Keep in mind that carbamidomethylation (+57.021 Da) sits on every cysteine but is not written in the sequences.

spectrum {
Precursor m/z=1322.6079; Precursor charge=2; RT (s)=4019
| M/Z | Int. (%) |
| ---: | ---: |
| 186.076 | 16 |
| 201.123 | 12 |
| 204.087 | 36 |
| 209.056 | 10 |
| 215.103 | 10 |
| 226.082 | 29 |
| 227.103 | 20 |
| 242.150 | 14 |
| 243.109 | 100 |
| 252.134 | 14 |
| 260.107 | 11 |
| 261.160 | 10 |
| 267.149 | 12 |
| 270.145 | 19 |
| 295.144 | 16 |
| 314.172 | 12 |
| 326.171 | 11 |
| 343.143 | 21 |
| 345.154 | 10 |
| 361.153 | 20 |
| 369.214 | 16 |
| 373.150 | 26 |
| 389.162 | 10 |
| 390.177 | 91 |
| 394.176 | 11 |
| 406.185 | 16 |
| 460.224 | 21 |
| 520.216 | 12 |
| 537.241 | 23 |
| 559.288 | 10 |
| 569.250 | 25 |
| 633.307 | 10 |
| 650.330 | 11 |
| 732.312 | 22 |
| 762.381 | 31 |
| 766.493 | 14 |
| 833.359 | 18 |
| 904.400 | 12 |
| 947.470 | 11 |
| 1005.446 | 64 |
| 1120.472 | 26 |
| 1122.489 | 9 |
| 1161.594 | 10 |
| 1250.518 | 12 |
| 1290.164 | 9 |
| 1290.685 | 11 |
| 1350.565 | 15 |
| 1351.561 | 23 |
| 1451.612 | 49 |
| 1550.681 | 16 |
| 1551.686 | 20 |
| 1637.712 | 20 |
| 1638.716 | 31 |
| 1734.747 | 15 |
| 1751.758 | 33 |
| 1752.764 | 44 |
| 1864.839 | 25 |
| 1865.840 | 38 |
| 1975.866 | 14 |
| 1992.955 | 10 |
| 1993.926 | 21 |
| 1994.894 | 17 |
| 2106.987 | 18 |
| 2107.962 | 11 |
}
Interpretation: DQFFLQLNSVTTEDTATYYCAR as its M+1 isotope
Probability: 70%
Lower-ranked matches: NQFFLEMNSLTAKDTATYYCAR, probability 20%
More than one sequence is compatible with the scan.
Interpreted peaks for the first candidate: 406.185 y3 | 569.250 y4 | 732.312 y5 | 833.359 y6 | 904.400 y7 | 1005.446 y8 | 1120.472 y9 | 1350.565 y11 | 1451.612 y12 | 1550.681 y13 | 1637.712 y14 | 1751.758 y15 | 1864.839 y16 | 389.162 y3-17 | 1975.866 y17-17 | 226.082 b2-18 | 373.150 b3-18 | 520.216 b4-18 | 633.307 b5-18 | 1351.561 y11 isotope | 1551.686 y13 isotope | 1638.716 y14 isotope | 1752.764 y15 isotope | 1865.840 y16 isotope

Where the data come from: The protein sample was treated with trypsin for digestion. Acquired on Q Exactive with HCD.